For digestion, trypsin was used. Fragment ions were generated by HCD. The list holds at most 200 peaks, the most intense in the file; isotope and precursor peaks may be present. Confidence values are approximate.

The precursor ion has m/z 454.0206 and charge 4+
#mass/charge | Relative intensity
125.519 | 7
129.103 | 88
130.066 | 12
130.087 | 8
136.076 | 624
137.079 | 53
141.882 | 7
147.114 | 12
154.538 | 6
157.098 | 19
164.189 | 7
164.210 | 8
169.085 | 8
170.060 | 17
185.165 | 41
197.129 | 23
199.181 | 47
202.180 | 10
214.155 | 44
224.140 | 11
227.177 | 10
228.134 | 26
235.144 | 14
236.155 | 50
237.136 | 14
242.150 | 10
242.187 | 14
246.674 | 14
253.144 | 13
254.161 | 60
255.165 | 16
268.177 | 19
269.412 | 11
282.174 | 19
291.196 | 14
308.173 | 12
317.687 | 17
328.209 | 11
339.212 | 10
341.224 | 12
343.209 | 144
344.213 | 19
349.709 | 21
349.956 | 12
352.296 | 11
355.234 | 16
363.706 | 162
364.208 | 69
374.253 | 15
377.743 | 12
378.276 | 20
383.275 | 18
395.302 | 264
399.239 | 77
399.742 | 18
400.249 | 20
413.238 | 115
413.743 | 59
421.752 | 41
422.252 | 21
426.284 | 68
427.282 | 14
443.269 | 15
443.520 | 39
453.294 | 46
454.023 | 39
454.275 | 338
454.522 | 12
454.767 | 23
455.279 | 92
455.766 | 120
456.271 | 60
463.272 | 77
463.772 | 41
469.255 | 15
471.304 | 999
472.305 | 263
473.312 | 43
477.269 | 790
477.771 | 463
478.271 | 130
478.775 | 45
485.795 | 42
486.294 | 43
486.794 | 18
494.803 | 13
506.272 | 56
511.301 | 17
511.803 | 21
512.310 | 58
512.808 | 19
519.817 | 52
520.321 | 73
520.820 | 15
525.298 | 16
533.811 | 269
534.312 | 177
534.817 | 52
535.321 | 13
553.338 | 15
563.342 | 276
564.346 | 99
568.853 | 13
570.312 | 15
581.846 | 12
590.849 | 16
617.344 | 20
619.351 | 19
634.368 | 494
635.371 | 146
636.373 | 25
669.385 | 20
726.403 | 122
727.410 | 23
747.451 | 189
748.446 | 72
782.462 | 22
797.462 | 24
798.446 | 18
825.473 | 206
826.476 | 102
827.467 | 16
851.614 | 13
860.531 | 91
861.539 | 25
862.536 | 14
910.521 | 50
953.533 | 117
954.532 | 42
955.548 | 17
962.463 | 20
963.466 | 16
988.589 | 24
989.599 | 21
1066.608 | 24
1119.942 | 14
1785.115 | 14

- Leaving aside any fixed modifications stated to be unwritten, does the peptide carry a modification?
  Yes. Reportable: carbamylation on the N-terminus.

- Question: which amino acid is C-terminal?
  Lysine, symbol K.

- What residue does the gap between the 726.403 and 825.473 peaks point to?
  Taking the difference yields 99.070, in agreement with valine (V), residue mass 99.068.

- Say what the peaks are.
  a1 at 129.10, y1-NH3 at 130.09, imm Y at 136.08, imm Y 13C at 137.08, y1 at 147.11, b1 at 157.10, int(LL-CO) at 199.18, int(QL-CO) at 214.16, int(LL) at 227.18, int(VQ) at 228.13, y4^2+ at 236.16, int(QL) at 242.15, a2 at 242.19, int(PR) at 254.16, int(PR) 13C at 255.17, b4^2+ at 282.17, y5^2+ at 317.69, int(QLL) at 355.23, b5^2+ at 363.71, b5^2+ 13C at 364.21, y3 at 374.25, b6^2+ at 413.24, b6^2+ 13C at 413.74, b3 at 426.28, y4-H2O at 453.29, parent^4+ at 454.02, y11^3+ at 463.27, y4 at 471.30, y4 13C at 472.31, y4 13C2 at 473.31, b7^2+ at 477.27, b7^2+ 13C at 477.77, b7^2+ 13C2 at 478.27, b7^2+ 13C3 at 478.78, y8-NH3^2+ at 486.29, y8-NH3^2+ 13C at 486.79, y8^2+ at 494.80, b8-NH3^2+ at 525.30, b8^2+ at 533.81, b8^2+ 13C at 534.31, b8^2+ 13C2 at 534.82, b8^2+ 13C3 at 535.32, b4 at 563.34, b4 13C at 564.35, int(IRHY) at 570.31, b9-NH3^2+ at 581.85, y5-NH3 at 617.34, y5 at 634.37, y5 13C at 635.37, y5 13C2 at 636.37, b5 at 726.40, b5 13C at 727.41, y6 at 747.45, b6 at 825.47, b6 13C at 826.48, y7 at 860.53, y7 13C at 861.54, y7 13C2 at 862.54, b7 at 953.53, b7 13C at 954.53, y8 at 988.59, y8 13C at 989.60, b8 at 1066.61

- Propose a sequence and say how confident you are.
  (carb)-LIRHYVQLLYPRAK
Estimated probability: 99%